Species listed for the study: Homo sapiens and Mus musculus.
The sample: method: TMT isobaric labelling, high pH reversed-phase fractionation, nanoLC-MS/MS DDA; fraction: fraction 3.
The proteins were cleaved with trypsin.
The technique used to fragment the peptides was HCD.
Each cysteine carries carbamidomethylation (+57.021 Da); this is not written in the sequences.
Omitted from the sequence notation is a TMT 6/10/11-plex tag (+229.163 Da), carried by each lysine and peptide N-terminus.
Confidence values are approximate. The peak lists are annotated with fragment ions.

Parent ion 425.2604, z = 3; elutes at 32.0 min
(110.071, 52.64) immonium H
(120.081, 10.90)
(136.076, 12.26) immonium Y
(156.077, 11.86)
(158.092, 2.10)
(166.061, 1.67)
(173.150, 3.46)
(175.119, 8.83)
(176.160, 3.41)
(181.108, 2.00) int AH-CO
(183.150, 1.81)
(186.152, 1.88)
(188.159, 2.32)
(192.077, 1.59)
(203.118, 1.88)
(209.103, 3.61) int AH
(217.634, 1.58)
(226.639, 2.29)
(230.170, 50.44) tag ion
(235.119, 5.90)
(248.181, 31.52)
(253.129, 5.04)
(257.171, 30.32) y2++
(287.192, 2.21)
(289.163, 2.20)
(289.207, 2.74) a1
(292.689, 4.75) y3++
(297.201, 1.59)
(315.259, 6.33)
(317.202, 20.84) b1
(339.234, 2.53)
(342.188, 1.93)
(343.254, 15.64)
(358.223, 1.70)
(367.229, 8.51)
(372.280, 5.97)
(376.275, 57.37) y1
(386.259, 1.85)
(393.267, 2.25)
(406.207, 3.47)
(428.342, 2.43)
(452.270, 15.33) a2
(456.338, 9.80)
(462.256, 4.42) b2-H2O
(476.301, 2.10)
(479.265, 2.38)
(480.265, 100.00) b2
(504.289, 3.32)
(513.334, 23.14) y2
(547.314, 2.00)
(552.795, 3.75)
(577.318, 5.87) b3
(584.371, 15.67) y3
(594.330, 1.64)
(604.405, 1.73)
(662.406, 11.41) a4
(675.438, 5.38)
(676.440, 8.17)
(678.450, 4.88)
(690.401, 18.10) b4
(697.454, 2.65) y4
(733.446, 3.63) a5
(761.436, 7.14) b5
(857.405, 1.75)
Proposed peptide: SYPLAHK, 99%
Formula: C54[13C]8H98N12[15N]2O14 | Error: -0.2 ppm | Residues whose order the peaks leave open: none